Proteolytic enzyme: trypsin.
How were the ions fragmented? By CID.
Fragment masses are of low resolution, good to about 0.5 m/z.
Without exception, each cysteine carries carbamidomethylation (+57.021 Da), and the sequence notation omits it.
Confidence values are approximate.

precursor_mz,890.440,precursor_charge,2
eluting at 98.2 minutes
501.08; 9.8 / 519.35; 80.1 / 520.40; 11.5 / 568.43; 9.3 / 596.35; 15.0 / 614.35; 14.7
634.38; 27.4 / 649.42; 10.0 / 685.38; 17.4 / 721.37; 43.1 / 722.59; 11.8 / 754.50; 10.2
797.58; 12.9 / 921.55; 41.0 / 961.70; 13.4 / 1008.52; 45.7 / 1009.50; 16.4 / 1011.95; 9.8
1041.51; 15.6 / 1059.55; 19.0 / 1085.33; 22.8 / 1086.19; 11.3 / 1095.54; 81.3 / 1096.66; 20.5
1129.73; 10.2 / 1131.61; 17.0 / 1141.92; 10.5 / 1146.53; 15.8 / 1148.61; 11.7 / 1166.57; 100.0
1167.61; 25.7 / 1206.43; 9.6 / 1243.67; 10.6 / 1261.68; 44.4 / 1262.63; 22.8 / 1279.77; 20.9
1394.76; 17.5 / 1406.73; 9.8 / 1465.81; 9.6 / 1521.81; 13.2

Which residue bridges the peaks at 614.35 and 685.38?
The peaks are 71.03 apart, matching alanine (A) with residue mass 71.04.

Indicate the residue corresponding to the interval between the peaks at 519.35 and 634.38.
gap=115.03; residue=aspartate (D); residue mass=115.03

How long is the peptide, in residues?
Number of residues: 17.

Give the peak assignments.
519.35 y4, 520.40 y4 M+1, 596.35 b6-H2O, 614.35 b6, 634.38 y5, 685.38 b7, 721.37 y6, 754.50 b8-H2O, 797.58 y15 2+, 921.55 y8, 1008.52 y9, 1009.50 y9 M+1, 1041.51 b11-H2O, 1059.55 b11, 1095.54 y10, 1096.66 y10 M+1, 1146.53 b12, 1148.61 y11-H2O, 1166.57 y11, 1167.61 y11 M+1, 1243.67 b13-H2O, 1261.68 b13, 1279.77 y12, 1394.76 y13, 1465.81 y14

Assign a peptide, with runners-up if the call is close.
VSQADIASSSLSDPQFK
Probability correct: 0.99

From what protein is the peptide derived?
Putative lipoprotein LipL45 (Bd1035, Q6MP32, Bdellovibrio bacteriovorus), residues 221 to 237.

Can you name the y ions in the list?
y4, y5, y6, y8, y9, y10, y11, y12, y13, y14 and y15.